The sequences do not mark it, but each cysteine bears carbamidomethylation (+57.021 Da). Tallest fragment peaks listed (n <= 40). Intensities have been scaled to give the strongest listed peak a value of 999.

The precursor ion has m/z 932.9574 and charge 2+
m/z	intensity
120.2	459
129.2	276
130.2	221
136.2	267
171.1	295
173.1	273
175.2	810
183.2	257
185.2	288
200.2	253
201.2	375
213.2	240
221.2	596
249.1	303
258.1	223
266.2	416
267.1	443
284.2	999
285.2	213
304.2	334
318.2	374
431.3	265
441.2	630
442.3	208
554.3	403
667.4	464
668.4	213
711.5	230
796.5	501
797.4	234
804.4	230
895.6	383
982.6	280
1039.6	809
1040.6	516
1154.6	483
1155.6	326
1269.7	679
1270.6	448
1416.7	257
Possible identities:
1. LSTFFDDGSVELLHER - 0.99
Calculated monoisotopic mass: 1863.9003 Da
Error: -0.0 ppm
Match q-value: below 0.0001
Protein: Propionyl-CoA carboxylase beta chain (MSMEG_4329, A0R0B6)
Protein's organism: Mycolicibacterium smegmatis
Residues the ladder does not order: L1-S2, T3-F4
Peak identities:
175.2 y1
304.2 y2
441.2 y3
554.3 y4
667.4 y5
796.5 y6
895.6 y7
982.6 y8
1039.6 y9
1154.6 y10
1269.7 y11
1416.7 y12
201.2 b2
711.5 b6
183.2 b2-H2O
284.2 b3-H2O
431.3 b4-H2O
173.1 a2
120.2 imm F
442.3 y3 iso1
668.4 y5 iso1
797.4 y6 iso1
1040.6 y9 iso1
1155.6 y10 iso1
1270.6 y11 iso1

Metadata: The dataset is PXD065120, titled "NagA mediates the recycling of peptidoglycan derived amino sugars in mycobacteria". The sample was prepared from Mycolicibacterium smegmatis. Experimental condition: material: whole cells; medium: Middlebrook 7H9; time: mid-exponential phase (OD600 0.8); genotype: nagA deletion mutant. The sample was digested using trypsin. Instrument used: Orbitrap Fusion. Expect fragment mass errors of up to 0.5 m/z.